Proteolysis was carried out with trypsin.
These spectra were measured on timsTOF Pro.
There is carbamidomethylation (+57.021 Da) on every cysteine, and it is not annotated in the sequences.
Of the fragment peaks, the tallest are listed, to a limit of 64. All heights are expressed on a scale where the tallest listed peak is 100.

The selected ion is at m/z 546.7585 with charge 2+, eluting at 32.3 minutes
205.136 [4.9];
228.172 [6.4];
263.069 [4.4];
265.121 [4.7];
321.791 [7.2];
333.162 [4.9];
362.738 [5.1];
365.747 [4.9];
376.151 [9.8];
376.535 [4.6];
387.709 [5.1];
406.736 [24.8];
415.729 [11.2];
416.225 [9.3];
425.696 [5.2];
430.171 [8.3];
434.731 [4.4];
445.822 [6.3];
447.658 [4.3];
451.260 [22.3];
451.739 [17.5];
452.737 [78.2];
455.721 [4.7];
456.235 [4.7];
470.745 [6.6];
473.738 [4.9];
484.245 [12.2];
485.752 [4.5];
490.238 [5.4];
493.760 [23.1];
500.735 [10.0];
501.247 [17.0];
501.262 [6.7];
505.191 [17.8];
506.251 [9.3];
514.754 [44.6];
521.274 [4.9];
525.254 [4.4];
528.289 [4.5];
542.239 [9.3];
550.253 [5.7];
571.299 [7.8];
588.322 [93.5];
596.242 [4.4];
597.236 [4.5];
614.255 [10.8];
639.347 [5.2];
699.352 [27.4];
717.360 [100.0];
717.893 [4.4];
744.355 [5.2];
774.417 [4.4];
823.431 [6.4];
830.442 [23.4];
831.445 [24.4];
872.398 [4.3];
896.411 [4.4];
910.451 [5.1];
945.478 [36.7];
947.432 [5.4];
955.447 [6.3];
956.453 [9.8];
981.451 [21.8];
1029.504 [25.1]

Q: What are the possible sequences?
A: M(ox)DLEHYLR (confidence 0.99)

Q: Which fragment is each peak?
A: 717.36 -> y_5; 588.32 -> y_4; 945.48 -> y_7; 699.35 -> y_5-H2O; 831.45 -> y_6 isotope; 830.44 -> y_6; 451.26 -> y_3; 505.19 -> b_4; 415.73 -> y_6++; 376.15 -> b_3; 430.17 -> internal EHY; 571.30 -> y_4-NH3; 263.07 -> b_2